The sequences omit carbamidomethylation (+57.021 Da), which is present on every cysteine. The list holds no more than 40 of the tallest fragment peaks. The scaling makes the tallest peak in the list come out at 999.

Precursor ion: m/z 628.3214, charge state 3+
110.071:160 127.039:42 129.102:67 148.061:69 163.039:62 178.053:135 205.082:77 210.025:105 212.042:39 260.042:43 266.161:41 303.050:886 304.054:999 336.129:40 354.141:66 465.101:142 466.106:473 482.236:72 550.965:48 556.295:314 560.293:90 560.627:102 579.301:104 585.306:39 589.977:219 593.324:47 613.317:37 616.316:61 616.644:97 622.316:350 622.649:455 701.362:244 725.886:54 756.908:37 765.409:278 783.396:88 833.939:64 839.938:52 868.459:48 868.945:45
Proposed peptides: {"DTHKSEIAHRFKDLGE": "almost certain"}
Calculated monoisotopic mass: 1881.9333 Da; Mass error: +4.8 ppm; Cleavages seen: 9 of 15; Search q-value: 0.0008; Species: Bos taurus; Observed mass: 1881.942 Da
Ions assigned: 148.061 (y1 +E), 205.082 (y2 +G), 593.324 (y10(2+)), 701.362 (y12(2+) +SE), 765.409 (y13(2+) +K), 833.939 (y14(2+) +H), 556.295 (y14(3+)), 589.977 (y15(3+) +T), 354.141 (b3 +DTH), 482.236 (b4 +K), 725.886 (b12(2+)), 783.396 (b13(2+) +D), 839.938 (b14(2+) +L), 336.129 (b3-18), 579.301 (b10-18(2+)), 622.316 (precursor-18(3+)), 622.649 (precursor-17(3+)), 110.071 (Imm-H)

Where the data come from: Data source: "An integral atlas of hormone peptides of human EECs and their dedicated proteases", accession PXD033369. The analysed material came from Homo sapiens. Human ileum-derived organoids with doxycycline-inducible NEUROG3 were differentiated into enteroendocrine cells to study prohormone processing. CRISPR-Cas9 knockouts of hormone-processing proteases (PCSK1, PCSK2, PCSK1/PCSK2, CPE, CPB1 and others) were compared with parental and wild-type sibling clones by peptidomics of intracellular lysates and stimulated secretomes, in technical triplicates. Sample conditions: genotype: CPE knockout. The peptides under study were measured in the absence of a protease digestion step. The mass spectrometer was Orbitrap Exploris 480.